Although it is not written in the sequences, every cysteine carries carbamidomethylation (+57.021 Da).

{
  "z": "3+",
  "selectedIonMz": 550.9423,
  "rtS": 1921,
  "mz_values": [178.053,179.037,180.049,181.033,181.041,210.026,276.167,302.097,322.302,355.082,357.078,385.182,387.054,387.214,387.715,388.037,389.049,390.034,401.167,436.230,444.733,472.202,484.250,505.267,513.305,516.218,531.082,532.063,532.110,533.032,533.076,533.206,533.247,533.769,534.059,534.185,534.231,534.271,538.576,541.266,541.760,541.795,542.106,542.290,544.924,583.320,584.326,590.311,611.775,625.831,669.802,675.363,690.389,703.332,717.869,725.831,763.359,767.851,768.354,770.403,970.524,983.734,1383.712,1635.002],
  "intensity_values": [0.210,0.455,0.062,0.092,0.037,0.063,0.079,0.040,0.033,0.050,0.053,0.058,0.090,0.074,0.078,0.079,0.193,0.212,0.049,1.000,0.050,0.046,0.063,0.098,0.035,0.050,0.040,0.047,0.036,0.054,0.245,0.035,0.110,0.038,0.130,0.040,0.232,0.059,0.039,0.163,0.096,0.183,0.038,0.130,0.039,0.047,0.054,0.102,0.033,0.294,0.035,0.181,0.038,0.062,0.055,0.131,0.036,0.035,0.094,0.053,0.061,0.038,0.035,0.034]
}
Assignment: DGEVALFRPEENFK
Match confidence: 0.90
Not ruled out: -
Modified residues: none
Monoisotopic mass: 1649.8049 Da
Share of listed intensity explained: 14%
Bonds covered: 5 of 13
Observed mass: 1649.805 Da
Order not shown by the fragments: D1-E3, F7-R8, P9-K14
Fragment matches: 302.097 b3; 401.167 b4; 444.733 b8++; 472.202 b5; 484.250 b9-H2O++; 533.769 y8++; 590.311 y9++; 625.831 y10++; 675.363 y11++; 763.359 y6

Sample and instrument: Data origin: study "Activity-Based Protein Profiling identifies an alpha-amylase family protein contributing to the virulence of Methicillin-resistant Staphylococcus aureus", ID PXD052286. The biological material was derived from Staphylococcus aureus. The sample: strain: USA300 JE2; material: cells; medium: tryptic soy agar with 100 mM MgCl2; time: 24 h growth; extract: streptavidin enrichment of probe-labelled proteins. Enzyme used for proteolysis: trypsin. Acquired on LTQ Orbitrap with CID.